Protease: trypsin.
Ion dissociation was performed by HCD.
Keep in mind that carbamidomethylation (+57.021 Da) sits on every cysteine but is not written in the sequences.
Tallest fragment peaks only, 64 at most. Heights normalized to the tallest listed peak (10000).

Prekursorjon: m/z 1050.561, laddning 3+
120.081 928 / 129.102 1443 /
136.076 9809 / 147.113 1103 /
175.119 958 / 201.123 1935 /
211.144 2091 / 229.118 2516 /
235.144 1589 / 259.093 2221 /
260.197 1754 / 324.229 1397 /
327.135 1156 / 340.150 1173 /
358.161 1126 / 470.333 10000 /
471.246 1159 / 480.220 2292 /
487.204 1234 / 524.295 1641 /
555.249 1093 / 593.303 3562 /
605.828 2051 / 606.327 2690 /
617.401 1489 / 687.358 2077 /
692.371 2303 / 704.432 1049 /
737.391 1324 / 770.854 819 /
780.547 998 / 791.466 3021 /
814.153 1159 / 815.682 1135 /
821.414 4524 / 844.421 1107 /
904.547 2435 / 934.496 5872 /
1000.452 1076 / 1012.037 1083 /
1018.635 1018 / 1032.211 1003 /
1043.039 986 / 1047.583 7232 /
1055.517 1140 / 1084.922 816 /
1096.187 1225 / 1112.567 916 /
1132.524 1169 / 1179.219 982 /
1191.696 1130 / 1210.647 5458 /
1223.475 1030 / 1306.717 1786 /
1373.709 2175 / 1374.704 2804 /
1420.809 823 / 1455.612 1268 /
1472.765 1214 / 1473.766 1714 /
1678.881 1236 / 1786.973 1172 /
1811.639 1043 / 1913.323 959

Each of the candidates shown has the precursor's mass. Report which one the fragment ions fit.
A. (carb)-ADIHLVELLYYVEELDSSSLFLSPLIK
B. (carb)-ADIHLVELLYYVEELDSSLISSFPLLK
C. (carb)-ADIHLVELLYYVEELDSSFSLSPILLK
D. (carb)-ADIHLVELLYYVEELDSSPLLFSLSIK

Candidate B: (carb)-ADIHLVELLYYVEELDSSLISSFPLLK.

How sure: confident
Ion assignments: 470.333 is y(4)+ | 136.076 is imm. Y | 1047.583 is b(9)+ | 934.496 is b(8)+ | 1210.647 is b(10)+ | 821.414 is b(7)+ | 593.303 is b(5)+ | 791.466 is y(7)+ | 1374.704 is b(11)+ 13C | 606.327 is b(10)++ 13C | 229.118 is DI internal | 904.547 is y(8)+ | 692.371 is b(6)+ | 480.220 is b(4)+ | 259.093 is EE internal | 1373.709 is b(11)+ | 211.144 is PL internal | 687.358 is b(11)++ | 605.828 is b(10)++ | 201.123 is SL internal | 1306.717 is y(12)+ | 260.197 is y(2)+ | 1473.766 is b(12)+ 13C | 524.295 is b(9)++ | 617.401 is y(5)+ | 129.102 is y(1)-H2O+ | 324.229 is PLL internal | 487.204 is EELD internal | 1472.765 is b(12)+ | 340.150 is VEE-H2O internal | 471.246 is VEEL internal | 327.135 is YY internal | 1191.696 is y(11)+ | 358.161 is VEE internal | 147.113 is y(1)+ | 704.432 is y(6)+ | 1043.039 is y(18)-H2O++ | 120.081 is imm. F